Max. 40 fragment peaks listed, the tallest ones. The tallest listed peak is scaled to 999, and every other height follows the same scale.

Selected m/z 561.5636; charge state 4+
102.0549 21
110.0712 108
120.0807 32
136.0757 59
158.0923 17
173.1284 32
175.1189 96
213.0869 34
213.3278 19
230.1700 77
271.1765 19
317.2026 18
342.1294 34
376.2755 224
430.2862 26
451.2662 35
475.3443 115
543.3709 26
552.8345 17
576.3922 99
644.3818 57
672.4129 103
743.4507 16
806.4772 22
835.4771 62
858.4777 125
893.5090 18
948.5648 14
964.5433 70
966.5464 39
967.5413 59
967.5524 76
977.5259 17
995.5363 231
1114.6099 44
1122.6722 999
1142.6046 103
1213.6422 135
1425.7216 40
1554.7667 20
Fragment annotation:
| m/z | ion |
|---|---|
| 376.28 | y1 |
| 475.34 | y2 |
| 576.39 | y3 |
| 644.38 | b4 |
| 743.45 | b5 |
| 858.48 | b6 |
| 995.54 | b7 |
| 1142.60 | b8 |
| 1213.64 | b9 |
| 1425.72 | b11 |
| 1554.77 | b12 |
| 977.53 | b7-18 |
| 967.54 | a7 |
| 1114.61 | a8 |
| 342.13 | int PDE |
| 102.05 | E immonium |
| 110.07 | H immonium |
| 120.08 | F immonium |
| 230.17 | whole tag |
Possible sequences:
  (tmt)-VSLDVN(deam)HFAPDELTVK(tmt) (0.98)
Calculated monoisotopic mass: 2242.2251 Da
Matched intensity: 46%
Backbone bonds with an ion: 11 of 15
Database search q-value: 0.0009
From protein: Heat shock protein beta-1 (HSPB1, P04792)
Species: Homo sapiens
Measured neutral mass: 2242.225 Da

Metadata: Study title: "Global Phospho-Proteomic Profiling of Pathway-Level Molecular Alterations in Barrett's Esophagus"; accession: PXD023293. The analysed material came from Homo sapiens. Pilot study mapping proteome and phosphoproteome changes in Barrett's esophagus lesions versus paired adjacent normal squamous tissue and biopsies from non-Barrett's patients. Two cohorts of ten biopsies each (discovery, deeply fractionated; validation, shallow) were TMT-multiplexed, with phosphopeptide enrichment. Sample conditions: material: esophageal biopsy; multiplexed: Barrett's esophagus, paired adjacent normal and non-Barrett's control biopsies. Protease for the digest: trypsin. What were the spectra measured on? Q Exactive HF-X. Charge deconvolution was applied to those fragments whose charge was readable.